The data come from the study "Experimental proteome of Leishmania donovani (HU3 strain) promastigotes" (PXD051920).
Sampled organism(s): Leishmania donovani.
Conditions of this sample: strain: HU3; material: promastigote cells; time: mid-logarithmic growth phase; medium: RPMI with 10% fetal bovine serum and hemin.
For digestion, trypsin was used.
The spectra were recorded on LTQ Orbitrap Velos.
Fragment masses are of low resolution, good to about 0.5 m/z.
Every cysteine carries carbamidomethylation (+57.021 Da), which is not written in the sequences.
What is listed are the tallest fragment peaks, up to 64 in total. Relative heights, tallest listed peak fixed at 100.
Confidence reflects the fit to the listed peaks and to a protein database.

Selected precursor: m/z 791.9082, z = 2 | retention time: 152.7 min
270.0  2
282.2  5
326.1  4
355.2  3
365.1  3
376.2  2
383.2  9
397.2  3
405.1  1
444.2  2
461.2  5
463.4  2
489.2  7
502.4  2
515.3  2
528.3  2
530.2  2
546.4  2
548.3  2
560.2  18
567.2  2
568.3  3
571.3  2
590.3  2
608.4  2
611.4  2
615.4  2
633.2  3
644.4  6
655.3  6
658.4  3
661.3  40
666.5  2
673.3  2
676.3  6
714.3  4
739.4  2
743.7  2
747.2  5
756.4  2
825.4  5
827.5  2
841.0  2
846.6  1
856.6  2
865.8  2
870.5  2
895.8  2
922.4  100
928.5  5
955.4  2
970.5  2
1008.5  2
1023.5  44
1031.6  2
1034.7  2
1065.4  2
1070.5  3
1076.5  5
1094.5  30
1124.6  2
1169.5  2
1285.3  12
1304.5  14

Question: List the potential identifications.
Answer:
* YDPIATPGLSYVMR	99%

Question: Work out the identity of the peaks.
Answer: 376.2: b3; 461.2: a4; 489.2: b4; 560.2: b5; 568.3: y4; 633.2: a6; 655.3: y5; 661.3: b6; 825.4: y7; 922.4: y8; 928.5: b9; 1023.5: y9; 1076.5: y10-H2O; 1094.5: y10; 1304.5: y12